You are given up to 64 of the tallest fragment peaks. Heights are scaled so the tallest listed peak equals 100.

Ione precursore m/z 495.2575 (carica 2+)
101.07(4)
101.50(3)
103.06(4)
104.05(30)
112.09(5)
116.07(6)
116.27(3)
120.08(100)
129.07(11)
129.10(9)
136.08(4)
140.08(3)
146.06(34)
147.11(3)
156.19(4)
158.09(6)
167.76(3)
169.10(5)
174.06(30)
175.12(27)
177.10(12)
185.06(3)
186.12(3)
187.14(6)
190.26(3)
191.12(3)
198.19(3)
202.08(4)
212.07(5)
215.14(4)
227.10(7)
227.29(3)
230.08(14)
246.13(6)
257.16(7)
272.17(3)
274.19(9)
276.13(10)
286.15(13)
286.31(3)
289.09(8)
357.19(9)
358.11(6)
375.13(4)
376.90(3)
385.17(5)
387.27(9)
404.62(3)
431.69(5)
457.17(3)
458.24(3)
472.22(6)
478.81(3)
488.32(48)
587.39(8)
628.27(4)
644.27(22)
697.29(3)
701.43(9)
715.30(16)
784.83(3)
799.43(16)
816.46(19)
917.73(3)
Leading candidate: [+42.0106]-MDNVTIVR, probability 0.99
Mods: acetylation on the N-terminus; Precursor mass error: -0.7 ppm; Intensity explained: 47%; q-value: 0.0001; Organism: Brugia malayi; Order not fixed by the main ion series: none
Fragment ions:
175.12 → y_1
274.19 → y_2
387.27 → y_3
488.32 → y_4
587.39 → y_5
701.43 → y_6
816.46 → y_7
174.06 → b_1
289.09 → b_2
158.09 → y_1-NH3
257.16 → y_2-NH3
799.43 → y_7-NH3
146.06 → a_1
375.13 → a_3
187.14 → internal-TI-CO
202.08 → internal-DN-CO
215.14 → internal-TI
230.08 → internal-DN
104.05 → Imm-M
112.09 → Imm-R-NH3

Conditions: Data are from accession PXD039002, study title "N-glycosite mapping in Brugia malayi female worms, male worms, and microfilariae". The material is from Brugia malayi. Conditions of this sample: material: whole worms; time: adult male; treatment: PNGase F deglycosylation in 18O water; extract: total tryptic peptides (no enrichment). Digestion of the proteins employed trypsin. Mass spectrometer used: Q Exactive.